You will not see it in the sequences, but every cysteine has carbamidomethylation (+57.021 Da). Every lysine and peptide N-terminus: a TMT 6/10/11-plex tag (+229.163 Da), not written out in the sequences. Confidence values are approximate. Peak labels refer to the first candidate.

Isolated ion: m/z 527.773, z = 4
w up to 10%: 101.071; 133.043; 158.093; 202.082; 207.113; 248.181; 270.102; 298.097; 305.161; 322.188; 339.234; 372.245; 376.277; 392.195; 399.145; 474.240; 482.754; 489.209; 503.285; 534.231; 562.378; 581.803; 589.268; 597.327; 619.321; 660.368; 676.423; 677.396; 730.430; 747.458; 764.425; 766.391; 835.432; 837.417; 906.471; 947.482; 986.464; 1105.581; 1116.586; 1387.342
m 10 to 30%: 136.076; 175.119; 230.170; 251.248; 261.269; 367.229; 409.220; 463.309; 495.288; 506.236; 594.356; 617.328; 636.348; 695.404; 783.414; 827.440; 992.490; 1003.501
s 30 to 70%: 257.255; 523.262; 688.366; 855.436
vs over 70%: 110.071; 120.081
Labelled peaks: 175.119 is y1, 322.188 is y2, 409.220 is y3, 523.262 is y4, 636.348 is y5, 783.414 is y6, 1003.501 is y8, 1116.586 is y9, 367.229 is b1, 495.288 is b2, 594.356 is b3, 695.404 is b4, 855.436 is b5, 992.490 is b6, 1105.581 is b7, 581.803 is b8++, 158.093 is y1-NH3, 305.161 is y2-NH3, 392.195 is y3-NH3, 506.236 is y4-NH3, 619.321 is y5-NH3, 766.391 is y6-NH3, 677.396 is b4-H2O, 837.417 is b5-H2O, 339.234 is a1, 827.440 is a5, 202.082 is int. NS, 270.102 is int. CH-CO, 298.097 is int. CH, 399.145 is int. TCH, 489.209 is int. QVTC, 101.071 is Imm-Q, 110.071 is Imm-H, 120.081 is Imm-F, 133.043 is Imm-C(cam), 136.076 is Imm-Y, 230.170 is tag ion
Interpretation: HQVTCHLGYFLNSFR (confidence 99%)
Elemental formula: C93[13C]4H143N26[15N]O24S; Theoretical neutral mass: 2107.0625 Da; Intensity explained: 69%; Cleavages seen: 14 of 14; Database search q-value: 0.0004; From protein: Uncharacterized protein (MGAL_10B033148, A0A8B6BNI7); Protein positions: 201-215; Measured neutral mass: 2107.063 Da

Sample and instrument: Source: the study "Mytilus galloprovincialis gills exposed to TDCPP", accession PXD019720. Material from Mytilus galloprovincialis was analysed. Sample conditions: run type: fraction series; material: gills; mixed conditions: control, solvent control (acetone) and TDCPP 10 µg/L at 7 and 28 days; extract: high pH reversed-phase peptide fraction; fraction: fraction 8. The digestion used trypsin. Instrument = LTQ Orbitrap Elite.